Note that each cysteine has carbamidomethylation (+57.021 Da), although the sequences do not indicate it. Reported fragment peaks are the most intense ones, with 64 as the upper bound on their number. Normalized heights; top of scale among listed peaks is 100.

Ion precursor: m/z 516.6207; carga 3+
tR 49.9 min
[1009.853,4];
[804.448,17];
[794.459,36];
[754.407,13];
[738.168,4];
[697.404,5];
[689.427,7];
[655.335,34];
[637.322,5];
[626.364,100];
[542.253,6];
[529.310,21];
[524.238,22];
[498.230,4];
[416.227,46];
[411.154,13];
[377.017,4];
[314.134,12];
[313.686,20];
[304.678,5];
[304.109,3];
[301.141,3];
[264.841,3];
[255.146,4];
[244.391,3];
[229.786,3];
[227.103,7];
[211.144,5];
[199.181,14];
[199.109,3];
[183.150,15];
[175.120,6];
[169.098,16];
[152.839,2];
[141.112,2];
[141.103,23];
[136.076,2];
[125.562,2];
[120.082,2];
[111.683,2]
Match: DPESLLVPAPLSGPR (confidence 99%)
Modified residues: none | Monoisotopic mass: 1546.8355 Da | Precursor error: +3.1 ppm | Backbone bonds with an ion: 8 of 14 | Source protein: Nonsense-mediated mRNA decay factor SMG8 (SMG8, Q8ND04) | Residues: 363-377 | Precursor neutral mass: 1546.840 Da
Peaks accounted for:
141.103	internal-PA-CO
169.098	internal-PA
175.120	y1
183.150	internal-PL-CO
199.109	internal-PE-CO
211.144	internal-PL
227.103	internal-PE
255.146	y2-NH3
304.678	y6-H2O++
313.686	y6++
314.134	a3
411.154	b4-H2O
416.227	y4
524.238	b5-H2O
529.310	y5
542.253	b5
626.364	y6
637.322	b6-H2O
655.335	b6
697.404	y7
754.407	b7
794.459	y8

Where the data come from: Sample origin: Homo sapiens. Digestion enzyme: trypsin. Peptides were fragmented with HCD.